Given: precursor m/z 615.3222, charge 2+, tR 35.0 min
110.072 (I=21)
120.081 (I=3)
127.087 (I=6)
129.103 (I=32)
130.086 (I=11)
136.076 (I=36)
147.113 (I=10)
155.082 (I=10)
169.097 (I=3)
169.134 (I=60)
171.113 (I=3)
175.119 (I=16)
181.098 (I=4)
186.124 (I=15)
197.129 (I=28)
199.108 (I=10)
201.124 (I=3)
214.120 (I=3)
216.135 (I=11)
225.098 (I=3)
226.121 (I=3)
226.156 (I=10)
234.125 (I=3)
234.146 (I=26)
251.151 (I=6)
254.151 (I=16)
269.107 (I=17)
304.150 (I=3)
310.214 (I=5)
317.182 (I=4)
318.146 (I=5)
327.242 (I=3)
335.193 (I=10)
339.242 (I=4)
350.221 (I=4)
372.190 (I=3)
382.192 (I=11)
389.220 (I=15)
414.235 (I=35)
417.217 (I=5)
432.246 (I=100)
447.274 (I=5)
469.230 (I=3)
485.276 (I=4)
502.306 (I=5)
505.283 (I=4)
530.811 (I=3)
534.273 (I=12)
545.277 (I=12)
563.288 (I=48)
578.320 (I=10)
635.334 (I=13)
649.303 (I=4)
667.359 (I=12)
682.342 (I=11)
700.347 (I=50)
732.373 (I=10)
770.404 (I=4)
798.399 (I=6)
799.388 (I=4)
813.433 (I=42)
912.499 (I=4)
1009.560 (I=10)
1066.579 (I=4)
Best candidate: YGPVLHMPTSK
Chance of being right: 0.99
Mods: none
Chemical formula: C56H88N14O15S
Monoisotopic mass: 1228.6274 Da
Precursor mass error: +2.0 ppm
Matched intensity: 83%
Protein match: Pleiotropic regulator 1 (PLRG1, O43660)
Organism: Homo sapiens
Observed mass: 1228.630 Da
Stretches of unproven order: none
Peak identities: {"imm H": 110.072, "GP-CO internal": 127.087, "y1-H2O": 129.103, "y1-NH3": 130.086, "imm Y": 136.076, "y1": 147.113, "GP internal": 155.082, "PV-CO internal": 169.134, "PT-CO internal": 171.113, "PT-H2O internal": 181.098, "PV internal": 197.129, "PT internal": 199.108, "y2-H2O": 216.135, "y2": 234.146, "LH internal": 251.151, "GPV internal": 254.151, "HM internal": 269.107, "PVL internal": 310.214, "y3-H2O": 317.182, "b3": 318.146, "y3": 335.193, "VLH internal": 350.221, "LHM internal": 382.192, "a4": 389.220, "y4-H2O": 414.235, "b4": 417.217, "y4": 432.246, "PVLH internal": 447.274, "y9^2": 505.283, "y5-H2O": 545.277, "y5": 563.288, "b6": 667.359, "y6-H2O": 682.342, "y6": 700.347, "a7": 770.404, "b7": 798.399, "y7": 813.433, "y8": 912.499, "y9": 1009.560, "y10": 1066.579}

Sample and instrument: The sample was sourced from Homo sapiens. Fragmentation used: HCD.